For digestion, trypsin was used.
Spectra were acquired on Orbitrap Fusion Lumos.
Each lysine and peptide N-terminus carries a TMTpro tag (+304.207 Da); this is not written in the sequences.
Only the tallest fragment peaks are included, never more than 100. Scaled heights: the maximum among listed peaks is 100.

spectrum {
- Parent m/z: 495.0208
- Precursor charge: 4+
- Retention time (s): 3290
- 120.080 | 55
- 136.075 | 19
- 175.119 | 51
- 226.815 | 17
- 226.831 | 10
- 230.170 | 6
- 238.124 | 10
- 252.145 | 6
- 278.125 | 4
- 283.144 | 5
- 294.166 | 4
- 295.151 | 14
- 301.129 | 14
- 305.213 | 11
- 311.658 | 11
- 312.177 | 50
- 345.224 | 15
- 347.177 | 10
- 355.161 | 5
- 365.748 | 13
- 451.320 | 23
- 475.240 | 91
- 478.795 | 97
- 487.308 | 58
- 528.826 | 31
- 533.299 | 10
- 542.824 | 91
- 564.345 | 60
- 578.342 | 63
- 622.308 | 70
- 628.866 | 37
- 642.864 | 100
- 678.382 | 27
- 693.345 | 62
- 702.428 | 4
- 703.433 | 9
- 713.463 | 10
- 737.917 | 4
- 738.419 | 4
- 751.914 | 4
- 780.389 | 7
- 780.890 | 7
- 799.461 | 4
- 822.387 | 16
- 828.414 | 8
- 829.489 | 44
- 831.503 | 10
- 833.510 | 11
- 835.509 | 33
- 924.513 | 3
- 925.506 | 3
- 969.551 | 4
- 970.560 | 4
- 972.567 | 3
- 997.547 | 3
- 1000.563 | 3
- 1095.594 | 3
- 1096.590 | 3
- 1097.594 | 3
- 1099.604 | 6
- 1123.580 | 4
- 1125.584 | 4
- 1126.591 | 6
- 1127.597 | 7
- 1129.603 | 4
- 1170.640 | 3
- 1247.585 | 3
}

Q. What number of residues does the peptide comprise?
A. A total of 14 residues.

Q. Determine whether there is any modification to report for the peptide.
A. The answer is no.

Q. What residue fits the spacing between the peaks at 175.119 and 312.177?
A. The residue matching the gap of 137.058 is histidine (H), residue mass 137.059.

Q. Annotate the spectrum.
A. b9(2+) 642.864; b6(2+) 478.795; y3 475.240; b7(2+) 542.824; y4 622.308; b8(2+) 578.342; y5 693.345; imm. F 120.080; y1 175.119; y2 312.177; b10(2+) 678.382; imm. Y 136.075; y6 822.387; y2-NH3 295.151; internal YH 301.129; b4(2+) 365.748; y4(2+) 311.658; whole tag 305.213; y3(2+) 238.124; b4-NH3 713.463; y5(2+) 347.177; y13(2+) iso1 780.890; y13(2+) 780.389; internal PEQ 355.161; b11(2+) 751.914; y2-H2O 294.166; y10 1247.585

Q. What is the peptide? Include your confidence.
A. {"LGVRPEQAEAFYHR": "99%"}

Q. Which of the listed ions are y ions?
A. y1, y2, y3, y4, y5, y6, y10 and y13.

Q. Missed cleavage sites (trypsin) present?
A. None present.

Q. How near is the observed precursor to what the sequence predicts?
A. The calculated m/z comes out at 495.0211, for an error of -0.6 ppm.